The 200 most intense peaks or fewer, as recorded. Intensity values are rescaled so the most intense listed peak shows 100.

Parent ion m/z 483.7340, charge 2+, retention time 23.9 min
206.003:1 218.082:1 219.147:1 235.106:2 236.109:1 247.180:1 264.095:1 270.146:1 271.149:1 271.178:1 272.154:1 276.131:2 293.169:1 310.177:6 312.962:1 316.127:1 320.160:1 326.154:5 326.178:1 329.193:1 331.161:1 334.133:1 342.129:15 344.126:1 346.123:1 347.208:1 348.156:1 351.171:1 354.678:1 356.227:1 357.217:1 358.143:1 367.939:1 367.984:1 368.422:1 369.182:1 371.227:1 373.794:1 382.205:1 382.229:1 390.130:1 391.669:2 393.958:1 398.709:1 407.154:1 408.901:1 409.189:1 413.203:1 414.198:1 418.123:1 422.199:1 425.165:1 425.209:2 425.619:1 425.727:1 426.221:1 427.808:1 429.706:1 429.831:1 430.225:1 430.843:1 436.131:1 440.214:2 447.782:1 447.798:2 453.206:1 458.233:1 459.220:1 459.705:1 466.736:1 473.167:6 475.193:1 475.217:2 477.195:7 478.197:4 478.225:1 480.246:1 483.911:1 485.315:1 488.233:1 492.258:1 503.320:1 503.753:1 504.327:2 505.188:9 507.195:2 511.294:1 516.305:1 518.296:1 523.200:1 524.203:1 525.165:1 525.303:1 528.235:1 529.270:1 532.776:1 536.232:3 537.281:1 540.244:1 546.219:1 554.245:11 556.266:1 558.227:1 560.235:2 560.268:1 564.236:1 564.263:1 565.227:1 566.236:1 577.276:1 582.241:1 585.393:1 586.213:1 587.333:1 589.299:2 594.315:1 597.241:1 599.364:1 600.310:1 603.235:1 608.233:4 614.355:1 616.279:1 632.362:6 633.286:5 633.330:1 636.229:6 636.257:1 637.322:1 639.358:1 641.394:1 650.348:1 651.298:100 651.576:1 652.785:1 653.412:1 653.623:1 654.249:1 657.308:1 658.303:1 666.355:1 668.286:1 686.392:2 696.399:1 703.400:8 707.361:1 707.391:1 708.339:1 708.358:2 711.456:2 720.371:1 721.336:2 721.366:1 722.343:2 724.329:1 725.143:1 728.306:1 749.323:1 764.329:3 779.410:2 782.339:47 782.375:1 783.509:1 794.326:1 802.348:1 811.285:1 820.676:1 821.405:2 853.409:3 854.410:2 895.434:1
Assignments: 310.177 [y2] | 425.209 [y3] | 554.245 [y4] | 651.298 [y5] | 326.154 [y5^2] | 782.339 [y6] | 391.669 [y6^2] | 895.434 [y7] | 536.232 [y4-H2O] | 633.286 [y5-H2O] | 764.329 [y6-H2O] | 802.348 [b7-H2O] | 475.217 [precursor-NH3^2] | 342.129 [internal-PED] | 358.143 [internal-MPE] | 473.167 [internal-MPED]
Interpretation: ALMPEDYK
Match confidence: 99%
Lower-ranked matches: none
Modifications: none
Molecular formula: C43H67N9O14S
Share of listed intensity explained: 54%
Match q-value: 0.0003
From protein: Putrescine-binding periplasmic protein (CCNA_03239, A0A0H3CBV6)
Protein positions: 322-329
Protein's organism: Caulobacter vibrioides
Residues whose order the peaks leave open: Y7-K8

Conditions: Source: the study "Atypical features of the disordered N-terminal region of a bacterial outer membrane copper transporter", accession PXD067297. Organism: Caulobacter vibrioides NA1000. Recorded for this sample: strain: NA1000; medium: PYE. The protease here was trypsin. Run on timsTOF Pro.